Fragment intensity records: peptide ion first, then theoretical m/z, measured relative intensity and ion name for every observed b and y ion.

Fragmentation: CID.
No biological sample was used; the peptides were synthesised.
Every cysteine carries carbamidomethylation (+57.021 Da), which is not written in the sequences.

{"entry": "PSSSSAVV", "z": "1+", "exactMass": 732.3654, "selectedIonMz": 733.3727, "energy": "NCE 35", "mz": [272.1241, 359.1561, 446.1881, 517.2253, 549.2878, 616.2937], "height": [3, 5, 6, 38, 2, 100], "ann": ["b3", "b4", "b5", "b6", "y6", "b7"]}

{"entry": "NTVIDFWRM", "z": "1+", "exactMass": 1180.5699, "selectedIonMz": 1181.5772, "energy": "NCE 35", "mz": [492.2387, 543.2773, 639.3072, 690.3457, 754.3341, 867.4182, 876.4250, 966.4866, 1032.5261, 1067.5343], "height": [2, 2, 100, 2, 4, 2, 2, 2, 15, 3], "ann": ["y3", "b5", "y4", "b6", "y5", "y6", "b7", "y7", "b8", "y8"]}

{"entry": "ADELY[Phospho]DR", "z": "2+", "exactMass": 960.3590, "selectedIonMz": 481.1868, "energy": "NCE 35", "mz": [175.1190, 187.0713, 290.1459, 316.1139, 388.1548, 429.1980, 445.6682, 533.1755, 646.2596, 672.2277, 775.3022, 787.2546, 890.3292], "height": [4, 23, 12, 25, 24, 25, 12, 100, 51, 7, 15, 3, 2], "ann": ["y1", "b2", "y2", "b3", "y5 2+", "b4", "y6 2+", "y3", "y4", "b5", "y5", "b6", "y6"]}

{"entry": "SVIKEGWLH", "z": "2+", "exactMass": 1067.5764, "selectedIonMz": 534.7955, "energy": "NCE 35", "mz": [156.0768, 187.1077, 269.1608, 279.1683, 300.1918, 385.2032, 400.7187, 428.2867, 441.7452, 455.2401, 457.2607, 491.2794, 512.2616, 557.3293, 614.3508, 641.3042, 769.3992, 800.4301, 882.4832, 913.5142], "height": [18, 16, 10, 1, 8, 16, 3, 8, 100, 22, 4, 13, 64, 14, 34, 47, 49, 10, 40, 52], "ann": ["y1", "b2", "y2", "b5 2+", "b3", "y6 2+", "b7 2+", "b4", "y7 2+", "y3", "b8 2+", "y8 2+", "y4", "b5", "b6", "y5", "y6", "b7", "y7", "b8"]}

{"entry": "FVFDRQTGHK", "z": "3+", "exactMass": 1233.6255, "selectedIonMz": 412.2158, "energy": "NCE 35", "mz": [247.1441, 363.7039, 394.2125, 397.2032, 421.2174, 447.7271, 494.7516, 544.2858, 544.7672], "height": [12, 2, 3, 1, 2, 4, 100, 6, 6], "ann": ["b2", "y6 2+", "b3", "b6 2+", "y7 2+", "b7 2+", "y8 2+", "y9 2+", "b9 2+"]}

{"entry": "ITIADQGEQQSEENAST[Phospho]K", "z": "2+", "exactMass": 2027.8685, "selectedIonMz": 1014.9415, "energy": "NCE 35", "mz": [328.2231, 399.2602, 415.1588, 486.1960, 514.2871, 537.2110, 600.2389, 601.2402, 642.3457, 699.3672, 729.2815, 758.3016, 815.8151, 828.4098, 858.3241, 907.8757, 945.3561, 956.4683, 958.3995, 1073.4147, 1084.5270, 1171.5590, 1201.4733, 1300.6016, 1330.5159, 1387.5374, 1429.6442, 1515.5959, 1543.6870, 1614.7242, 1630.6228, 1701.7562], "height": [6, 12, 13, 25, 21, 2, 42, 12, 19, 10, 26, 12, 10, 34, 33, 35, 91, 100, 32, 9, 31, 8, 9, 14, 13, 77, 22, 10, 14, 28, 25, 16], "ann": ["b3", "b4", "y3", "y4", "b5", "y9 2+", "y5", "y10 2+", "b6", "b7", "y6", "y13 2+", "y14 2+", "b8", "y7", "y16 2+", "y8", "b9", "y17 2+", "y9", "b10", "b11", "y10", "b12", "y11", "y12", "b13", "y13", "b14", "b15", "y14", "b16"]}

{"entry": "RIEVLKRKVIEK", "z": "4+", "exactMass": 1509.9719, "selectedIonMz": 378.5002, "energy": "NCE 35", "mz": [147.1128, 258.1728, 270.1924, 276.1554, 299.1994, 300.8712, 338.5659, 341.8977, 370.2449, 371.5887, 386.7556, 389.2395, 399.2350, 412.6152, 448.2954, 450.8031, 452.2975, 455.6294, 488.3079, 498.3035, 507.3451, 512.3429, 556.8793, 561.8771, 611.3875, 618.4191], "height": [6, 2, 8, 2, 3, 2, 10, 6, 14, 7, 3, 3, 34, 23, 2, 37, 4, 100, 2, 28, 17, 8, 4, 2, 3, 5], "ann": ["y1", "y6 3+", "b2", "y2", "b7 3+", "y7 3+", "y8 3+", "b8 3+", "b6 2+", "y9 3+", "y6 2+", "y3", "b3", "b10 3+", "b7 2+", "y7 2+", "y11 3+", "b11 3+", "y4", "b4", "y8 2+", "b8 2+", "y9 2+", "b9 2+", "b5", "b10 2+"]}

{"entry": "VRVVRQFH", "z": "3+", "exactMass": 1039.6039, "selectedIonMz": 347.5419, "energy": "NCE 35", "mz": [156.0768, 256.1768, 294.1561, 303.1452, 305.7110, 355.2452, 369.7403, 393.2245, 431.2037, 443.2745, 454.3136, 471.2750, 587.3049], "height": [46, 5, 2, 6, 23, 5, 50, 11, 2, 100, 6, 2, 1], "ann": ["y1", "b2", "y4 2+", "y2", "b5 2+", "b3", "b6 2+", "y6 2+", "y3", "b7 2+", "b4", "y7 2+", "y4"]}

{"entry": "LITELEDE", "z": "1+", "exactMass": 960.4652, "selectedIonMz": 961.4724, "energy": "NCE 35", "mz": [328.2231, 392.1300, 457.2657, 505.2140, 570.3497, 634.2567, 699.3923, 735.3043, 814.4193], "height": [1, 3, 22, 12, 34, 10, 70, 43, 100], "ann": ["b3", "y3", "b4", "y4", "b5", "y5", "b6", "y6", "b7"]}